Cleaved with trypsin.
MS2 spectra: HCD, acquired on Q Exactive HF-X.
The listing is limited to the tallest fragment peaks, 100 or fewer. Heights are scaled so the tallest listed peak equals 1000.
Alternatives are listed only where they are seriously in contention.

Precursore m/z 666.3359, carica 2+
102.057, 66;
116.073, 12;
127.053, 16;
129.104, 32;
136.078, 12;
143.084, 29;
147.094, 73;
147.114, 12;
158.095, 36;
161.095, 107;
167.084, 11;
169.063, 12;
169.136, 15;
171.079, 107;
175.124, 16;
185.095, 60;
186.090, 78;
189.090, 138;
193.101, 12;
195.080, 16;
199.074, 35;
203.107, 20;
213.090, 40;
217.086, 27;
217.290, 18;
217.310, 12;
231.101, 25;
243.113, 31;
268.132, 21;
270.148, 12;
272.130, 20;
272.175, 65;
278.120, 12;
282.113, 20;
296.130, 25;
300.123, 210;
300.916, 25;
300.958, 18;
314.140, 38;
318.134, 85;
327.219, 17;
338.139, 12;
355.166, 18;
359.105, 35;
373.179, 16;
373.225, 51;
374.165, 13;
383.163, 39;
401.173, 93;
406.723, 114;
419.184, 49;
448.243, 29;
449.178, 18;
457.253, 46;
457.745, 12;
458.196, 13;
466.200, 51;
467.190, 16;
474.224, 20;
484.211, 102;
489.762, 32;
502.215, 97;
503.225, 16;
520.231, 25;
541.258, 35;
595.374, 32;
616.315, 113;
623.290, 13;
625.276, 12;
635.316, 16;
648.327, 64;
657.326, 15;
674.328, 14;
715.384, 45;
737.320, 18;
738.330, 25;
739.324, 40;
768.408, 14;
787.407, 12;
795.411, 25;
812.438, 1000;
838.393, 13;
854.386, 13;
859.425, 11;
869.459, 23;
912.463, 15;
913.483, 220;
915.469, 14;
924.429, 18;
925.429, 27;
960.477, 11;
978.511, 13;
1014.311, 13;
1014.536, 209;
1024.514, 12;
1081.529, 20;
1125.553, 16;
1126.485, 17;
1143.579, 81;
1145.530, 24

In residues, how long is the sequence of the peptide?
It contains 12 residues.

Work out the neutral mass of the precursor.
1330.657 Da, from (m/z − 1.00728) × 2.

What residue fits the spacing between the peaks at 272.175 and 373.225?
Here the gap is 101.050, a match for threonine (T) with its residue mass of 101.048.

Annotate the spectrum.
812.438 y7; 913.483 y8; 300.123 b3-H2O; 1014.536 y9; 189.090 b2; 406.723 y7²⁺; 616.315 y5; 171.079 b2-H2O; 161.095 a2; 401.173 b4-H2O; 318.134 b3; 1143.579 y10; 102.057 E immonium; 272.175 y2; 185.095 internal TT-H2O; 373.225 y3; 419.184 b4; 457.253 y8²⁺; 715.384 y6; 213.090 internal ET-H2O; 158.095 y1-NH3; 199.074 internal SE-H2O; 448.243 y8-H2O²⁺; 217.086 internal SE; 231.101 internal ET; 795.411 y7-NH3; 520.231 b5; 203.107 internal TT; 175.124 y1; 657.326 p-H2O²⁺

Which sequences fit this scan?
TSETTPVNETPR (high)

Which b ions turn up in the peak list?
b2, b3, b4 and b5.

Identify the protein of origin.
Cell division protein FtsZ (ftsZ, A0A1D2K4K9, Brochothrix thermosphacta), residues 342 to 353.